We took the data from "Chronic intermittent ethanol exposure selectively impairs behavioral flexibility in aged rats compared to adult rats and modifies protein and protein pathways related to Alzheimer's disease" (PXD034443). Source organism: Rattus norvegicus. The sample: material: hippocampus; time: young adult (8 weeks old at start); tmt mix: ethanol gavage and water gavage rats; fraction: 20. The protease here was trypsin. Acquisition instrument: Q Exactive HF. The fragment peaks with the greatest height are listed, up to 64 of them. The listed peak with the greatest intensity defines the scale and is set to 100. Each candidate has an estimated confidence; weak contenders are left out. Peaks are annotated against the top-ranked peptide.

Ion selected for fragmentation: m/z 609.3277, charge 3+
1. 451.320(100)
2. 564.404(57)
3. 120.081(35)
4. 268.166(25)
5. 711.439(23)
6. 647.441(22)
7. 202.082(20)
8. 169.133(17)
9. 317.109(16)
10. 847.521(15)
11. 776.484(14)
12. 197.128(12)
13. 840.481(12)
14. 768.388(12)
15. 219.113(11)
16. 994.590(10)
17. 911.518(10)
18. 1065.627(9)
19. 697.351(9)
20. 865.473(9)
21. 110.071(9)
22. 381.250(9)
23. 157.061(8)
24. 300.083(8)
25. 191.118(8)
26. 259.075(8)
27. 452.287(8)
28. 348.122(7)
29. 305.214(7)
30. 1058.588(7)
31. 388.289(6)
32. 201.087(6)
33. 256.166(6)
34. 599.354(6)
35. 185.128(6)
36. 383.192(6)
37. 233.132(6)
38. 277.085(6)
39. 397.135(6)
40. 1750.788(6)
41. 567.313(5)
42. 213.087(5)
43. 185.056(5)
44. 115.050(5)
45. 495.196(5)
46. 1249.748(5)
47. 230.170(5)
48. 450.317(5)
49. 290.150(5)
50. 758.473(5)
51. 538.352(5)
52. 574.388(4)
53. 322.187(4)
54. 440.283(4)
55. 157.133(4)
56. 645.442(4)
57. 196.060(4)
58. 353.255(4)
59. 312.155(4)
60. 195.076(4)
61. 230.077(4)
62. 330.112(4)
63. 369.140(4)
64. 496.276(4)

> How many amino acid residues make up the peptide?
Residue count: 14.

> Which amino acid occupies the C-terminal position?
K, that is, lysine.

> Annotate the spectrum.
451.320 -> y1 +K[TMTpro], 564.404 -> y2 +L, 711.439 -> y3 +M[Oxidation], 840.481 -> y4 +E, 911.518 -> y5 +A, 1058.588 -> y6 +F, 202.082 -> b2 +SN, 317.109 -> b3 +D, 697.351 -> b7, 768.388 -> b8 +A, 647.441 -> y3-CH4SO, 776.484 -> y4-CH4SO, 847.521 -> y5-CH4SO, 994.590 -> y6-CH4SO, 1065.627 -> y7-CH4SO, 1249.748 -> y9-CH4SO, 185.056 -> b2-NH3, 300.083 -> b3-NH3, 397.135 -> b4-NH3, 157.133 -> int(AL-CO), 169.133 -> int(PV-CO), 185.128 -> int(AL), 191.118 -> int(AF-CO), 197.128 -> int(PV), 201.087 -> int(AE), 213.087 -> int(DP), 219.113 -> int(AF), 230.077 -> int(ND), 256.166 -> int(ALA), 259.075 -> int(EM[Oxidation]-H2O), 268.166 -> int(PVA), 277.085 -> int(EM[Oxidation]), 290.150 -> int(AFA), 312.155 -> int(DPV), 330.112 -> int(AEM[Oxidation]-H2O), 348.122 -> int(AEM[Oxidation]), 381.250 -> int(PVAL), 383.192 -> int(DPVA), 452.287 -> int(PVALA), 599.354 -> int(PVALAF), 120.081 -> Imm-F, 305.214 -> intact tag

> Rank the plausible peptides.
SNDPVALAFAEM[Oxidation]LK[TMTpro] 99%

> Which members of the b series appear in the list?
b2, b3, b7 and b8.

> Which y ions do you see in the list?
y1, y2, y3, y4, y5 and y6.